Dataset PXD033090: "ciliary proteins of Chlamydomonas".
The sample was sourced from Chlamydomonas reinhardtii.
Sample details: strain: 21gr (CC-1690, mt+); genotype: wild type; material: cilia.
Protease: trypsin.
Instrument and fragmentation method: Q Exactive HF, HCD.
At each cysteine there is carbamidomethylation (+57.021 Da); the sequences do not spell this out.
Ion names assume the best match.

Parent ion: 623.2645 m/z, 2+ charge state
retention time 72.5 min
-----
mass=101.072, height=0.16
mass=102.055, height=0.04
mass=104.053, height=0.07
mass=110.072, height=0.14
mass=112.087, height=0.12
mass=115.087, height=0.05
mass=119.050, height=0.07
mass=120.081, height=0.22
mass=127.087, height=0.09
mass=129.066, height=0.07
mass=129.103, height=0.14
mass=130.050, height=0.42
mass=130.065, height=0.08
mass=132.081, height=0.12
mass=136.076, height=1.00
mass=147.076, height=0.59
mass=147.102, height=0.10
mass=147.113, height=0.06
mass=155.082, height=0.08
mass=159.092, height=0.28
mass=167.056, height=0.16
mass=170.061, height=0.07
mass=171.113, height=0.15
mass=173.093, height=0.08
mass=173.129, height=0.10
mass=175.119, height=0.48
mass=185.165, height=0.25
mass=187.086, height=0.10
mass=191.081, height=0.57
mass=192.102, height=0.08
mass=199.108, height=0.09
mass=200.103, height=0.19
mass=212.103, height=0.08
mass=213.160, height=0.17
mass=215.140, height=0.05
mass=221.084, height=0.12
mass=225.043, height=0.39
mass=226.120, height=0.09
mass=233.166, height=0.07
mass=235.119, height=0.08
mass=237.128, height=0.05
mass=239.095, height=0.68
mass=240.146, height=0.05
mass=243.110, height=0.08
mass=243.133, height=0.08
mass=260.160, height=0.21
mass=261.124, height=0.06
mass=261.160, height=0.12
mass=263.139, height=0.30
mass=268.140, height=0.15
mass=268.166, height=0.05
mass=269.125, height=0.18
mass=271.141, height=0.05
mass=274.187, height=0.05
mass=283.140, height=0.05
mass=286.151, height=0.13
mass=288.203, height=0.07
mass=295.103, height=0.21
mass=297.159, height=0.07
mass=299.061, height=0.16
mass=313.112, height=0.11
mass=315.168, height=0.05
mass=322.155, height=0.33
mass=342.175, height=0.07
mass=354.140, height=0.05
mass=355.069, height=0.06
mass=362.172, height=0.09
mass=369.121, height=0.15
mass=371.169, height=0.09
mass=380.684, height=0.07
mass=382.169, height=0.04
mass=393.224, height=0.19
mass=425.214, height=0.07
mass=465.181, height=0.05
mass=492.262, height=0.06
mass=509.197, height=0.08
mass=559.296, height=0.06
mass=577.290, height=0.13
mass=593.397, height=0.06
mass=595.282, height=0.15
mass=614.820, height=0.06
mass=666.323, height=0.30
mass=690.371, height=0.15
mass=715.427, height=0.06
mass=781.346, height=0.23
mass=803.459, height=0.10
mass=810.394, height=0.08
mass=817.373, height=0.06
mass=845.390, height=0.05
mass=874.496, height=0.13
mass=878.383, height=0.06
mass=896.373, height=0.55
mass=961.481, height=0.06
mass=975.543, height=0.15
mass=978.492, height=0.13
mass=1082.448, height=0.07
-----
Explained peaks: y1 +R = 175.119, y3 +AF = 393.224, y5 +SD = 595.282, y6 +A = 666.323, y7 +D = 781.346, y8 +D = 896.373, y9 +W = 1082.448, b3 +YWD = 465.181, y7-18^2 = 382.169, a2 = 322.155, immonium R-17 = 112.087, immonium F = 120.081, immonium Y = 136.076, immonium W = 159.092
Sequence: YWDDASDAFR (99%)
Elemental formula: C56H72N14O19; Precursor mass error: +3.7 ppm; Share of listed intensity explained: 28%; Backbone bonds with an ion: 7 of 9; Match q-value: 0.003; Order not fixed by the main ion series: S6-D7, A8-F9